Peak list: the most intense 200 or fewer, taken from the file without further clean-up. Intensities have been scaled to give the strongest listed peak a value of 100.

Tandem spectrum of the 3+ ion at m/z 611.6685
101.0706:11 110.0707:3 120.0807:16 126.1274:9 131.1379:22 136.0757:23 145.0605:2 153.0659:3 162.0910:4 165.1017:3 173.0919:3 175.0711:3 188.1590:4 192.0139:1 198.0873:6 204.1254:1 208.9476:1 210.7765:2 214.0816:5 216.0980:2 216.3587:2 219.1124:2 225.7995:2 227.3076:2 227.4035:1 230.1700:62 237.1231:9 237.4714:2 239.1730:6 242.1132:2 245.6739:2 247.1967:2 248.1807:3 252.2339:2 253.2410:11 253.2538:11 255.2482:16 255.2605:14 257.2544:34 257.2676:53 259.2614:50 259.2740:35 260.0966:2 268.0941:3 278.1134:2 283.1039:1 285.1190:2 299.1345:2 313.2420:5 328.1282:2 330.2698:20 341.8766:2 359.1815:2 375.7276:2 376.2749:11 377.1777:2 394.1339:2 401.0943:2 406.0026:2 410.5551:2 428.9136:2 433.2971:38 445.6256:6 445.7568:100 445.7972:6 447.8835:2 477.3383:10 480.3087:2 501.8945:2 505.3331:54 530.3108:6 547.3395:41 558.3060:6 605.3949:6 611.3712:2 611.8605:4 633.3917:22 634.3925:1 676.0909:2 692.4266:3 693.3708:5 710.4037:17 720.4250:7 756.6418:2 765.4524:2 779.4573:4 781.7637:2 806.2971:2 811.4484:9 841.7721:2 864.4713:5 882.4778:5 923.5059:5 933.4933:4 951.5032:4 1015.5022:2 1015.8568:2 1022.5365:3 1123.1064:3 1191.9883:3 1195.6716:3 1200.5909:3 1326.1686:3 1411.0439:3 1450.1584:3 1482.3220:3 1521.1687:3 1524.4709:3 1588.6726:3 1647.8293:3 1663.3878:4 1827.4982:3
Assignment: K(+229.16)FQSSGSATYNGK(+229.16) (0.95)
Modifications: a TMT 6/10/11-plex tag on K1 and a TMT 6/10/11-plex tag on K13 | Precursor error: +0.1 ppm | Share of listed intensity explained: 45% | Bonds covered: 10 of 12 | Precursor neutral mass: 1831.984 Da | Order not fixed by the main ion series: K1-F2, S5-G6
Fragment annotation: 101.0706 -> imm. Q | 120.0807 -> imm. F | 126.1274 -> reporter ion | 131.1379 -> reporter ion | 136.0757 -> imm. Y | 198.0873 -> internal-GSA-H2O | 216.0980 -> internal-GSA | 230.1700 -> whole tag | 330.2698 -> a1 | 376.2749 -> y1 | 433.2971 -> y2 | 477.3383 -> a2 | 505.3331 -> b2 | 530.3108 -> y3-NH3 | 547.3395 -> y3 | 605.3949 -> a3 | 633.3917 -> b3 | 634.3925 -> b3 M+1 | 692.4266 -> a4 | 693.3708 -> y4-NH3 | 710.4037 -> y4 | 720.4250 -> b4 | 811.4484 -> y5 | 864.4713 -> b6 | 882.4778 -> y6 | 933.4933 -> b7-H2O | 951.5032 -> b7 | 1022.5365 -> b8 | 1200.5909 -> y10

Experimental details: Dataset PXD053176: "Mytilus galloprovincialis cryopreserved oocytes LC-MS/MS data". Derived from Mytilus galloprovincialis. Experimental condition: material: oocytes; multiplexed conditions: seawater control, DMSO 1.5 M, ethylene glycol 1.5 M, each cryoprotectant with flash freezing or monitored slow freezing; fraction: 5. Enzyme: trypsin. The instrument in this experiment was LTQ Orbitrap Elite.